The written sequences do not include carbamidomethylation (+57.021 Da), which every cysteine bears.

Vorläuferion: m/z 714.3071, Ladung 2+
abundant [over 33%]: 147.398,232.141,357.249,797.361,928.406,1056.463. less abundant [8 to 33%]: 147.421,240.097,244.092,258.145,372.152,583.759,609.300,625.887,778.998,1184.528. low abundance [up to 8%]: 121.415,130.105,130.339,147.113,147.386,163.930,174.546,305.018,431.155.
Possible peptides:
#1 NEQQMGMYVN[Deamidated]GR (0.99)
Formula: C57H90N18O21S2
Theoretical neutral mass: 1426.5969 Da
Mass error: +1.9 ppm
Intensity explained: 59%
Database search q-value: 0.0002
Source protein: Carbohydrate-responsive element-binding protein isoform X1 (LOC113504462, A0A7E5WPB5)
Taxon: Trichoplusia ni
Order not shown by the fragments: N1-E2, G6-M7, Y8-N10, G11-R12
Peak annotations: y7 797.361, y8 928.406, y9 1056.463, y2 232.141, y5 609.300, b2 244.092, b3 372.152, y10 1184.528

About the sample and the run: Organisms in this study: Spodoptera frugiperda and Trichoplusia ni. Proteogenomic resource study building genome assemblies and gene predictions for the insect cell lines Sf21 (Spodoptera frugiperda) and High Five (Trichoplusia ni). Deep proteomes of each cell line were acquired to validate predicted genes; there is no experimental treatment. Protein cleavage by trypsin. Fragments with a clear isotope pattern were recalculated as singly charged ions.